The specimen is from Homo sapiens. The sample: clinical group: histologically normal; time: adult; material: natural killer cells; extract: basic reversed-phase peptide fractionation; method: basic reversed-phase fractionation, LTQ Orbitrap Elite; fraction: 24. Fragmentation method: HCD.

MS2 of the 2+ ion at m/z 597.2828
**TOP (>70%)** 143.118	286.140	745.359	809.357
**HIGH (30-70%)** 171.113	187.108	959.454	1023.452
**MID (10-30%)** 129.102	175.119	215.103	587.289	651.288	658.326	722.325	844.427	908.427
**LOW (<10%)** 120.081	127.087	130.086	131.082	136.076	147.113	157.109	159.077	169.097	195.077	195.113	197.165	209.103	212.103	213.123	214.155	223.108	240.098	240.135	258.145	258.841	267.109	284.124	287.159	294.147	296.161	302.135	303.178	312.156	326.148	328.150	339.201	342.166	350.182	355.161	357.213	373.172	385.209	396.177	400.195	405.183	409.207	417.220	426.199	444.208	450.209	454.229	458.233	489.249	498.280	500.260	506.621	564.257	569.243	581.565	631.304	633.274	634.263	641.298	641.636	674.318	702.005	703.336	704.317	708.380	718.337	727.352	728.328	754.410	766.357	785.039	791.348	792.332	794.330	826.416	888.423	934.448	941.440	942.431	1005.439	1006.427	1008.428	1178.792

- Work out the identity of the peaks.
  175.119 [y1 +R] | 303.178 [y2 +Q] | 417.220 [y3 +N] | 564.257 [y4 +M[+15.9949]] | 651.288 [y5 +S] | 326.148 [y5^2] | 722.325 [y6 +A] | 809.357 [y7 +S] | 405.183 [y7^2] | 908.427 [y8 +V] | 1023.452 [y9 +D] | 171.113 [b2 +AV] | 286.140 [b3 +D] | 385.209 [b4 +V] | 157.109 [y1-H2O] | 400.195 [y3-NH3] | 500.260 [y4-CH4SO] | 587.289 [y5-CH4SO] | 633.274 [y5-H2O] | 634.263 [y5-NH3] | 294.147 [y5-CH4SO^2] | 658.326 [y6-CH4SO] | 704.317 [y6-H2O] | 745.359 [y7-CH4SO] | 791.348 [y7-H2O] | 792.332 [y7-NH3] | 396.177 [y7-H2O^2] | 844.427 [y8-CH4SO] | 959.454 [y9-CH4SO] | 1005.439 [y9-H2O] | 1006.427 [y9-NH3] | 454.229 [b5-H2O] | 143.118 [a2] | 258.145 [a3] | 357.213 [a4] | 131.082 [int. SA-CO] | 159.077 [int. SA] | 169.097 [int. VS-H2O] | 187.108 [int. VS] | 215.103 [int. VD] | 284.124 [int. DVS-H2O] | 302.135 [int. DVS] | 373.172 [int. DVSA]

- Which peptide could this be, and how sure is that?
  {"AVDVSASM[+15.9949]NQR": 0.99}

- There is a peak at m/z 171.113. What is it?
  m/z 171.113 = b2; the first 2 residues (AV), charge 1+.

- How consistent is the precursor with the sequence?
  The calculated m/z equals 597.2826; accordingly, the error equals +0.3 ppm.

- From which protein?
  RNA-binding protein RO60 (RO60, P10155), residues 374 to 384.